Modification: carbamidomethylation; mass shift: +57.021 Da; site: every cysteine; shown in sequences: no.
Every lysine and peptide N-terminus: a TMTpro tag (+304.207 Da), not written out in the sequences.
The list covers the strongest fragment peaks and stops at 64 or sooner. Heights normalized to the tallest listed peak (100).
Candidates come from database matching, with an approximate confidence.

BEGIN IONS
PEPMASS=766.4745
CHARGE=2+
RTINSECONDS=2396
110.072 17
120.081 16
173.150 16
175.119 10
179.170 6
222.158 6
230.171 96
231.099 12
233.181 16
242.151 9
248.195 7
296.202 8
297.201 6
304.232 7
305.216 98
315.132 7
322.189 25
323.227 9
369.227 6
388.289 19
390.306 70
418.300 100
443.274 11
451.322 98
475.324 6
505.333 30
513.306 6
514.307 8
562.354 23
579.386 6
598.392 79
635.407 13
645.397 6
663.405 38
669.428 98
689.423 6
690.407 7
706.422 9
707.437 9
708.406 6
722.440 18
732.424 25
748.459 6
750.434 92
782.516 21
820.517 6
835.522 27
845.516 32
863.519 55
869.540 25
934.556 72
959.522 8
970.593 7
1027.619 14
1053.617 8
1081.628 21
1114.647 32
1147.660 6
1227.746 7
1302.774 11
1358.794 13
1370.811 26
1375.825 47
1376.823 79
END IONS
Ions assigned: y1 +K at 451.322; y2 +F at 598.392; y3 +A at 669.428; y4 +I at 782.516; y5 +S at 869.540; y6 +T at 970.593; y7 +G at 1027.619; y7++ at 514.307; y8 +S at 1114.647; b1 +I at 418.300; b2 +S at 505.333; b3 +G at 562.354; b4 +T at 663.405; b5 +S at 750.434; b6 +I at 863.519; b7 +A at 934.556; b8 +F at 1081.628; b4-H2O at 645.397; b5-H2O at 732.424; b6-H2O at 845.516; a1 at 390.306; a4 at 635.407; a5 at 722.440; a6 at 835.522; F immonium at 120.081; cleaved tag at 305.216
Candidates:
* ISGTSIAFK - 0.99
Mods: only the fixed ones
Matched intensity: 67%
Bond coverage: 8 of 8
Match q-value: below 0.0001
Precursor neutral mass: 1530.934 Da

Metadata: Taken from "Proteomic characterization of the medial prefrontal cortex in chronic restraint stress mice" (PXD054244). The sample was obtained from Mus musculus. Sample conditions: material: medial prefrontal cortex. The proteins underwent trypsin digestion. Mass spectrometer: Orbitrap Fusion Lumos.